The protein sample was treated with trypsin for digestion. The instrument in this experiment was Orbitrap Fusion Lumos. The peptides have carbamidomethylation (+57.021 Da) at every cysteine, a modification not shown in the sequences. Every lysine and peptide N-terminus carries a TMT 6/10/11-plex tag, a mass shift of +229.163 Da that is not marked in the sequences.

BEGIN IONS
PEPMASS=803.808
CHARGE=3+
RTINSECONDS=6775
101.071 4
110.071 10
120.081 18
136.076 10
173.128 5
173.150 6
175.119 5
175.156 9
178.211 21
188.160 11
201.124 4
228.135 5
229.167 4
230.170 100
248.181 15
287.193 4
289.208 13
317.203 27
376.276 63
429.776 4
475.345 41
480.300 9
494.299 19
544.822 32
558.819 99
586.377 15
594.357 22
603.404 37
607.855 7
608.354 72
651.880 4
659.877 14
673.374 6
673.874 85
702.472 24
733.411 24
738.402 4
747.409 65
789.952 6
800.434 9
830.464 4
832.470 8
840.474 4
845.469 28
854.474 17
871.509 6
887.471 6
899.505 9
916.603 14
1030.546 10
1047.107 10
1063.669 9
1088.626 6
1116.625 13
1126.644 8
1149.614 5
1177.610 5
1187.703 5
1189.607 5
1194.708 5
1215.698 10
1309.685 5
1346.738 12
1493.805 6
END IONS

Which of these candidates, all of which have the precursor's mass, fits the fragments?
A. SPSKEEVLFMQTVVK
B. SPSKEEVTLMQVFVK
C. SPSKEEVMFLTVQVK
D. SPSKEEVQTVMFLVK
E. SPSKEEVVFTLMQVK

Answer C: SPSKEEVMFLTVQVK. The number of matched b and y ions is 11 for A, 11 for B, 20 for C, 11 for D and 12 for E.

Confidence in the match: 0.99
Peaks accounted for: 101.071: Q immonium | 120.081: F immonium | 173.128: internal TV-CO | 201.124: internal TV | 228.135: internal VQ | 230.170: cleaved tag | 289.208: a1 | 317.203: b1 | 376.276: y1 | 429.776: b4 2+ | 475.345: y2 | 494.299: b5 2+ | 558.819: b6 2+ | 586.377: y3-NH3 | 603.404: y3 | 608.354: b7 2+ | 673.874: b8 2+ | 702.472: y4 | 738.402: b9-H2O 2+ | 747.409: b9 2+ | 800.434: internal PSKEE | 845.469: b11-H2O 2+ | 854.474: b11 2+ | 899.505: internal PSKEEV | 916.603: y6 | 1047.107: y14 2+ | 1063.669: y7 | 1116.625: b6 | 1187.703: a7 | 1194.708: y8 | 1215.698: b7 | 1346.738: b8 | 1493.805: b9